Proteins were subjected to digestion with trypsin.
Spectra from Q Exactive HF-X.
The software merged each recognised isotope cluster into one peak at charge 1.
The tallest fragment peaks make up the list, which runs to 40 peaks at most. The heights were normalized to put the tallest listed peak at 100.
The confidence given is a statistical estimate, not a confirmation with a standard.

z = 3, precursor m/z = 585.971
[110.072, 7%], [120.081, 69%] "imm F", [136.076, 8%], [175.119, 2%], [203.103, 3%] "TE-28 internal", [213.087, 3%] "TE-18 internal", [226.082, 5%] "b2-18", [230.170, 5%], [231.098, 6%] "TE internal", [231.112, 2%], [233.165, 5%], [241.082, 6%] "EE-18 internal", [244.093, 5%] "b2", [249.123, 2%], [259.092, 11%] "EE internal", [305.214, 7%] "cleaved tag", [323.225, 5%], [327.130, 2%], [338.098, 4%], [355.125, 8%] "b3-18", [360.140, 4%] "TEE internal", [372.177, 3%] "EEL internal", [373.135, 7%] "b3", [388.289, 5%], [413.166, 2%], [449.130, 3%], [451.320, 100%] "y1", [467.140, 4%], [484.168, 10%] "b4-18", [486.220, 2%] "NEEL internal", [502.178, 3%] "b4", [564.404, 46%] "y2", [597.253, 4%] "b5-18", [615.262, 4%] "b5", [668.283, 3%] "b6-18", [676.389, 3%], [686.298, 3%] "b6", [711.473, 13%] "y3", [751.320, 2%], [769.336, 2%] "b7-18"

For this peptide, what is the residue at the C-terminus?
Lysine [K].

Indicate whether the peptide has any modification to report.
Yes - a TMTpro tag on K12.

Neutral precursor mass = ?
With 1.00728 as the proton mass, (m/z − 1.00728) × 3 = 1754.891 Da.

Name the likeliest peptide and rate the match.
ENEELATEEFLK[+304.2071], almost certain

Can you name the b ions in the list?
b2, b3, b4, b5 and b6.

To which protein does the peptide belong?
Fructose-bisphosphate aldolase (ALDOC, A0A9F2RCU9), residues 328 to 339.

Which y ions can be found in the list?
y1, y2 and y3.

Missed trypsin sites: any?
None present.